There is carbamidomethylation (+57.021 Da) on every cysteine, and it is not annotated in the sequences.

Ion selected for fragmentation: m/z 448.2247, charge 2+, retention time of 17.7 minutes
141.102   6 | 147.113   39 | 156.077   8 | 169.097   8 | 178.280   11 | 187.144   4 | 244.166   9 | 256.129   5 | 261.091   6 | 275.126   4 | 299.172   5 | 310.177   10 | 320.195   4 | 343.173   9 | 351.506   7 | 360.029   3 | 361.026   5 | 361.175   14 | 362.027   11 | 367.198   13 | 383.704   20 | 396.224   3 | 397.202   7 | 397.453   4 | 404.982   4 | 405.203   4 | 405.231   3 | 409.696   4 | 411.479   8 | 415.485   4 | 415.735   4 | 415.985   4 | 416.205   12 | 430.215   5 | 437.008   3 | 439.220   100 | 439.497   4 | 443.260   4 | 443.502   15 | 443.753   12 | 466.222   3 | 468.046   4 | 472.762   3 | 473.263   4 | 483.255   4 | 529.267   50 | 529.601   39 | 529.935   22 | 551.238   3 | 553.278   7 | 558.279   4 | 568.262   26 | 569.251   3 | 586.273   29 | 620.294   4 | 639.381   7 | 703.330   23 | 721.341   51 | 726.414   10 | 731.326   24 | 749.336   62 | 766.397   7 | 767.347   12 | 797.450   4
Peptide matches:
1. EGRWGYK [0.95]
Modifications: none
Calculated monoisotopic mass: 894.4348 Da
Precursor mass error: +0.1 ppm
Cleavages seen: 5 of 6
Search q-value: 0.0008
Observed mass: 894.435 Da
Peak annotations: 147.113 is y1; 310.177 is y2; 343.173 is b3; 367.198 is y3; 383.704 is y6++; 439.220 is precursor-H2O++; 553.278 is y4; 558.279 is a5; 568.262 is b5-H2O; 569.251 is b5-NH3; 586.273 is b5; 721.341 is a6; 731.326 is b6-H2O; 749.336 is b6; 766.397 is y6

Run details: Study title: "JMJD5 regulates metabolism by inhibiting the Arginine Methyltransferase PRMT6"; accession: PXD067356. Organisms in this study: Homo sapiens and Mus musculus. Recorded for this sample: genotype: JMJD5 catalytically dead mutant. The protein sample was treated with trypsin for digestion. Mass spectrometer: Orbitrap Fusion Lumos. Fragmentation method: HCD.